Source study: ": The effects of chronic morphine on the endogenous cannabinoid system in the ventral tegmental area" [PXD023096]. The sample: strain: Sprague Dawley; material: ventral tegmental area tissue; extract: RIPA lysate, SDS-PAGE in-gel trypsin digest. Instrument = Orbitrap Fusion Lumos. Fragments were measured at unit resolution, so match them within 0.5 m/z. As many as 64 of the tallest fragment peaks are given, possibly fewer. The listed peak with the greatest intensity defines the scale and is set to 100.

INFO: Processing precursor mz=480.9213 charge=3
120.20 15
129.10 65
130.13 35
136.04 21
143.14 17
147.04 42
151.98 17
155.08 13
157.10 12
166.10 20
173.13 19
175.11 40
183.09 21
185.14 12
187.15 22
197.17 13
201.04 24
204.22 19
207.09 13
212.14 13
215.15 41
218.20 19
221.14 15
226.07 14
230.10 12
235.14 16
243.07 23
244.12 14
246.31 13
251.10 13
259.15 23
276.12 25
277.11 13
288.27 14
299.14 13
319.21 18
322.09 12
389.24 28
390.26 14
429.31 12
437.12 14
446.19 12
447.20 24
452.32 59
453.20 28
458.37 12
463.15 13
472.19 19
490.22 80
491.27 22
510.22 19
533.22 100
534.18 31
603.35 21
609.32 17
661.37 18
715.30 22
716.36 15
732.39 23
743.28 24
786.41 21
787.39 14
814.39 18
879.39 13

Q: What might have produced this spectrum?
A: KM(ox)SFVNDLTITR (prob. 99%)

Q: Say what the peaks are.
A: 120.20 -> imm F | 157.10 -> y1-18 | 175.11 -> y1 | 259.15 -> y2-17 or b2-17 | 276.12 -> y2 or b2 | 389.24 -> y3 | 490.22 -> y4 | 491.27 -> y4 isotope | 510.22 -> b4 | 603.35 -> y5 | 609.32 -> b5

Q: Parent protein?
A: Adipocyte plasma membrane-associated protein (Apmap, Q7TP48), residues 156 to 167.